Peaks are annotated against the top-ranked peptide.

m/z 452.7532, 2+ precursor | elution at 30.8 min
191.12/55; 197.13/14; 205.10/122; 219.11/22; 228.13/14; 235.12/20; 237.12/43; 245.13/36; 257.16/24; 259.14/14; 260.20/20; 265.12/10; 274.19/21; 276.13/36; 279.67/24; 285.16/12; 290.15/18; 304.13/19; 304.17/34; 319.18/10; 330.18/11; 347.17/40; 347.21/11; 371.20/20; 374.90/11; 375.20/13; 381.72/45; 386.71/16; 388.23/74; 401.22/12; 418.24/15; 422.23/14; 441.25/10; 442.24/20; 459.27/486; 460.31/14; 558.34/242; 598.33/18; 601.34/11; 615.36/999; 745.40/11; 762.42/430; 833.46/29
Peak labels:
mz,ion
274.19,y2+ +VR
388.23,y3+ +N
459.27,y4+ +A
558.34,y5+ +V
279.67,y5++
615.36,y6+ +G
762.42,y7+ +F
381.72,y7++
833.46,y8+ +A
290.15,b3+ +AAF
347.17,b4+ +G
257.16,y2-NH3+
371.20,y3-NH3+
442.24,y4-NH3+
598.33,y6-NH3+
745.40,y7-NH3+
319.18,a4+
191.12,AF-CO internal
205.10,FG internal
219.11,AF internal
228.13,GVA internal
276.13,AFG internal
285.16,VAN internal
304.17,FGV internal
375.20,AFGV internal
Candidates, best first:
  AAFGVANVR: 99%
Elemental formula: C40H65N13O11
Theoretical neutral mass: 903.4926 Da
Explained intensity: 90%
Bonds covered: 7 of 8
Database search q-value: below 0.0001
Taxon: Chaetomium thermophilum
Neutral mass: 903.492 Da
Order taken from the database: V8-R9

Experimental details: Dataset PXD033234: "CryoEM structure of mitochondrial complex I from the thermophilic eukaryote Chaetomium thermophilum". Origin (species): Thermochaetoides thermophila. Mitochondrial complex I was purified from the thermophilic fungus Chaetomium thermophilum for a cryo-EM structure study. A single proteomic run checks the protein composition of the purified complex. Sample details: material: purified mitochondrial complex I. Protease: trypsin. Instrument: Orbitrap Fusion Lumos (fragmentation by HCD).